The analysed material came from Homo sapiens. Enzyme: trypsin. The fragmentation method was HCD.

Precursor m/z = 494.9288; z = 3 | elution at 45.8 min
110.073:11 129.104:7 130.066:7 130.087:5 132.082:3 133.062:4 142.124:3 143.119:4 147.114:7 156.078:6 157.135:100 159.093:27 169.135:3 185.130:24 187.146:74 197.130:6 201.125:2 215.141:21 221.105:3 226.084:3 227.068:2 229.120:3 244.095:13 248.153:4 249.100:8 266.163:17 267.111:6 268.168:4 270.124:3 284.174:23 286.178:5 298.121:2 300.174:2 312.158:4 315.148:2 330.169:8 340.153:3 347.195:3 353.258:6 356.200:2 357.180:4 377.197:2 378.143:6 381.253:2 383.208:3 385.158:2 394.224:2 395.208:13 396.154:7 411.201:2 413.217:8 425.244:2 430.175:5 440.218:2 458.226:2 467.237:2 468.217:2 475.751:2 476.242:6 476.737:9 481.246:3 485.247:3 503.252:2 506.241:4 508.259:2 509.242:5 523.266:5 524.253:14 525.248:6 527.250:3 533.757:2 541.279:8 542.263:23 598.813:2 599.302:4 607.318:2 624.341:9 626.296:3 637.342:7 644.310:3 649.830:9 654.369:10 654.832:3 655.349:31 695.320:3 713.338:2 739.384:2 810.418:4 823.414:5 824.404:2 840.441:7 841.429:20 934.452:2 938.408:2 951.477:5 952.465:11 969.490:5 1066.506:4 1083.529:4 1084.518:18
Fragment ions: 157.135: a(2) | 187.146: int(LT-CO) | 655.349: y(5) | 159.093: imm. W | 185.130: b(2) | 542.263: y(4) | 284.174: y(2) | 215.141: int(LT) | 841.429: y(6) | 1084.518: y(8) | 266.163: y(2)-H2O | 524.253: y(4)-H2O | 395.208: y(3)-H2O | 244.095: int(DQ) | 110.073: imm. H | 952.465: y(7)-NH3 | 476.737: y(7)-NH3++ | 649.830: y(10)++ | 624.341: b(6)-H2O | 413.217: y(3) | 330.169: int(TLD) | 396.154: int(EQ[+0.9840]H) | 129.104: y(1)-H2O | 147.114: y(1) | 637.342: y(5)-H2O | 476.242: y(7)-H2O++ | 197.130: int(LT-H2O) | 267.111: int(Q[+0.9840]H) | 378.143: int(EQ[+0.9840]H-H2O) | 509.242: int(LEQ[+0.9840]H) | 951.477: y(7)-H2O | 823.414: y(6)-H2O | 430.175: int(DQW) | 969.490: y(7) | 286.178: b(3) | 130.087: y(1)-NH3 | 312.158: int(TLD-H2O) | 599.302: y(9)++ | 810.418: b(7)-H2O | 357.180: int(LDQ) | 1066.506: y(8)-H2O | 268.168: b(3)-H2O | 229.120: int(LD) | 485.247: y(7)++ | 533.757: y(8)-H2O++ | 458.226: int(TLDQ) | 381.253: b(4)-H2O | 201.125: int(LD-CO) | 824.404: y(6)-NH3 | 315.148: int(QW) | 300.174: int(WL)
Possible identities:
1) ALTLDQWLEQ[+0.9840]HK | 0.99
Mods: deamidation on Q10
Chemical formula: C67H103N17O21
Theoretical neutral mass: 1481.7514 Da
Mass error: +8.8 ppm
Explained intensity: 78%
Protein: NmrA-like family domain-containing protein 1 (NMRAL1, Q9HBL8)
Location: 282-293